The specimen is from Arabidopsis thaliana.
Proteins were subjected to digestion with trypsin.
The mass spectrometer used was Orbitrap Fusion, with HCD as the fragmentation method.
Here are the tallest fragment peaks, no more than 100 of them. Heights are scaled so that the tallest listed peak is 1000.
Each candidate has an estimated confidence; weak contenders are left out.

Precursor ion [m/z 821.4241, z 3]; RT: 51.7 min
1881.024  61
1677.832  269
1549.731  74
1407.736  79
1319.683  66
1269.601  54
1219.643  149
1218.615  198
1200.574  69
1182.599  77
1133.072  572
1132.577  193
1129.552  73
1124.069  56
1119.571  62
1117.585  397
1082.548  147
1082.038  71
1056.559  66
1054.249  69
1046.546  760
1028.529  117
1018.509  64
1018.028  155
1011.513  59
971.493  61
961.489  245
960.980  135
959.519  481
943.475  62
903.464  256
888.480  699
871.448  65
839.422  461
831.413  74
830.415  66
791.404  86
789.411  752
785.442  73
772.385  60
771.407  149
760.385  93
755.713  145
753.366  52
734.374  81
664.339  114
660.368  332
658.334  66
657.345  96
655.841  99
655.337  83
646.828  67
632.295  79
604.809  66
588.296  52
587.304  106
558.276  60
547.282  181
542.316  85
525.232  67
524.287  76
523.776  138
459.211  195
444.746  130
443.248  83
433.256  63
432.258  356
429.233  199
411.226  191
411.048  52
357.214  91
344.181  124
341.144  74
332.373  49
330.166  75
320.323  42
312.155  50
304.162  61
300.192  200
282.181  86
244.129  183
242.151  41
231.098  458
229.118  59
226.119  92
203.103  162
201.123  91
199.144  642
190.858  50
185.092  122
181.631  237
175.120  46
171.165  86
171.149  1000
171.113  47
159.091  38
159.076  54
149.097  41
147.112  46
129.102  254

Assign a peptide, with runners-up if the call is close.
1. VVTELDKPSSSTTASAVELDREK, probability 99%

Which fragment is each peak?
147.112 = y1; 432.258 = y3; 547.282 = y4; 660.368 = y5; 789.411 = y6; 888.480 = y7; 444.746 = y7 2+; 959.519 = y8; 1046.546 = y9; 523.776 = y9 2+; 1117.585 = y10; 1319.683 = y12; 1677.832 = y16; 839.422 = y16 2+; 903.464 = y17 2+; 960.980 = y18 2+; 1082.038 = y20 2+; 1132.577 = y21 2+; 199.144 = b2; 300.192 = b3; 429.233 = b4; 542.316 = b5; 657.345 = b6; 785.442 = b7; 1056.559 = b10; 129.102 = y1-H2O; 771.407 = y6-H2O; 772.385 = y6-NH3; 871.448 = y7-NH3; 1028.529 = y9-H2O; 830.415 = y16-H2O 2+; 1124.069 = y21-NH3 2+; 282.181 = b3-H2O; 411.226 = b4-H2O; 664.339 = b13-H2O 2+; 171.149 = a2; 159.076 = AS internal; 171.113 = AV internal; 185.092 = PS internal; 201.123 = VT internal; 203.103 = TT internal; 229.118 = LD internal; 231.098 = TE internal; 244.129 = DK internal; 312.155 = VTE-H2O internal; 330.166 = VTE internal; 344.181 = TEL internal; 357.214 = LDK internal; 443.248 = VTEL internal; 459.211 = TELD internal; 961.489 = y18 2+ isotope; 1082.548 = y20 2+ isotope

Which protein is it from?
Chlorophyllide a oxygenase, chloroplastic (CAO, Q9MBA1), residues 174 to 196 (not unique: other genes encoding it, 1).

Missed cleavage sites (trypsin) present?
1 skipped, after R21.

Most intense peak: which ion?
m/z 171.149 is due to a2, that is, the first 2 residues (VV), charge 1+, minus CO.

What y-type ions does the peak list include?
y1, y3, y4, y5, y6, y7, y8, y9, y10, y12, y16, y17, y18, y20 and y21.